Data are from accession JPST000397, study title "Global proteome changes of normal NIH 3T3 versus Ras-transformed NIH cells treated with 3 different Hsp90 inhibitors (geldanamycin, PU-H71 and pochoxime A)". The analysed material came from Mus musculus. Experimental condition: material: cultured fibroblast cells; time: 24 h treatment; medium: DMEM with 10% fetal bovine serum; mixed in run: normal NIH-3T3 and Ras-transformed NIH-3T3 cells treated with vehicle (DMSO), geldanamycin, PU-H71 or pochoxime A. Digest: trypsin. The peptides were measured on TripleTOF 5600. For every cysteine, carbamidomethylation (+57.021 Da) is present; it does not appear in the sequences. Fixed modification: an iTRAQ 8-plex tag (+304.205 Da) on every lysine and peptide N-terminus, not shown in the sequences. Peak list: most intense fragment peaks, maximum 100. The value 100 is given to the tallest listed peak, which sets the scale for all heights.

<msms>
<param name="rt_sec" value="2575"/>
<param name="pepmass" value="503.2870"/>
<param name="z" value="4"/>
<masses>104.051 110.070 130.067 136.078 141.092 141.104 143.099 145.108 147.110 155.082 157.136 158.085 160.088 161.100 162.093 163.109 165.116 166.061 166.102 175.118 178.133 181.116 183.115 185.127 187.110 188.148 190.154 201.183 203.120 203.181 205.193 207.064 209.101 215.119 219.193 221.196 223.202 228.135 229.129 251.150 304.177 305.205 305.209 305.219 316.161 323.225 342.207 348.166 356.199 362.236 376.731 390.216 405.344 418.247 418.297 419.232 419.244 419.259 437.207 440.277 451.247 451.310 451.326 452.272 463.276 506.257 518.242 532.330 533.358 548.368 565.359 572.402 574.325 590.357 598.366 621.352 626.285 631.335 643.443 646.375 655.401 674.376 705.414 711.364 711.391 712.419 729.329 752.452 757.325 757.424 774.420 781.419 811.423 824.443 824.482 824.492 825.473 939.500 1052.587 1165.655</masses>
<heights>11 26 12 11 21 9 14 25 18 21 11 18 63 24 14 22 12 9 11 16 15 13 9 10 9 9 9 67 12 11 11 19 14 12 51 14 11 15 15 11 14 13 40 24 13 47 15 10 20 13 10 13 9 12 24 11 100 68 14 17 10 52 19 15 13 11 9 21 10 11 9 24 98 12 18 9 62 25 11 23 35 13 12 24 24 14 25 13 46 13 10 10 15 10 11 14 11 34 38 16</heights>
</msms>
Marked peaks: imm. H at 110.070 | y1 at 175.118 | y2-NH3 at 229.129 | y3-NH3 at 316.161 | y7^2+ at 356.199 | y4 at 390.216 | b1 at 419.259 | b2 at 532.330 | y6 at 574.325 | b3 at 646.375 | y13-NH3^2+ at 674.376 | y7 at 711.391 | b4-NH3 at 757.424 | y8 at 824.482 | y9 at 939.500 | y10 at 1052.587 | y11 at 1165.655
Ranking:
#1 NLNQALLDLHALGSAR 99%
PTMs: only the fixed ones; Formula: C80[13C]7H148N27[15N]O26; Monoisotopic mass: 2009.1325 Da; Error: -6.7 ppm; Bond coverage: 11 of 15; Order taken from the database: Q4-A5, A11-L12, G13-A15